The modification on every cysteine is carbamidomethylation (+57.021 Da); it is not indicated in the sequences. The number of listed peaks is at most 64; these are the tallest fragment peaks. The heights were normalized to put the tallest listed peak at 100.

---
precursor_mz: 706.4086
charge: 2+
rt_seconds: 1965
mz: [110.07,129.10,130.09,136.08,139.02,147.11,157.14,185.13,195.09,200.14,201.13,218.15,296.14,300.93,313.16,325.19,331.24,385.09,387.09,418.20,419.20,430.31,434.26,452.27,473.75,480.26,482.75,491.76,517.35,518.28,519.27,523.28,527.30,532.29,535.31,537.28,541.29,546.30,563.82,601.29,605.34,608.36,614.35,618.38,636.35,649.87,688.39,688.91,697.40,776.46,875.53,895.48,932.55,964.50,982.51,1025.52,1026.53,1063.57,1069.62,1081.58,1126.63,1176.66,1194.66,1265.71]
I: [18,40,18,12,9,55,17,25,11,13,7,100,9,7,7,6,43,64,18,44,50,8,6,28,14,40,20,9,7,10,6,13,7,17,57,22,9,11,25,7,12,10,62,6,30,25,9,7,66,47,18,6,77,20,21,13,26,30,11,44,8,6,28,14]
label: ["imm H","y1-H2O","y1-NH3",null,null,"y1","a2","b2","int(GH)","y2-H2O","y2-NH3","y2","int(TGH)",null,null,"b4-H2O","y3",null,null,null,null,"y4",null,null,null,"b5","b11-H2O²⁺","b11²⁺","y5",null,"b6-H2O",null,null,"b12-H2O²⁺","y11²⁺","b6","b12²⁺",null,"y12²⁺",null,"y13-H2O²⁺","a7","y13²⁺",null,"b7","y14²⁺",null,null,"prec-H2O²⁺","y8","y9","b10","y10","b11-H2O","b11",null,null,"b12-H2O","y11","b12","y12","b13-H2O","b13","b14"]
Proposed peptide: LATGHGVGTTSVIAK 0.99
Mods: none
Elemental formula: C61H106N18O20
Calculated mass: 1410.7831 Da
Error: +13.9 ppm
Intensity explained: 75%
Cleavages seen: 12 of 14
Protein's organism: Carnobacterium divergens

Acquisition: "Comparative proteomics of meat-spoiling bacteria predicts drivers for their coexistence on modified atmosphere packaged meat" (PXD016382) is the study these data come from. Digestion was done with trypsin. Spectra were acquired by HCD fragmentation; the instrument was Q Exactive HF-X.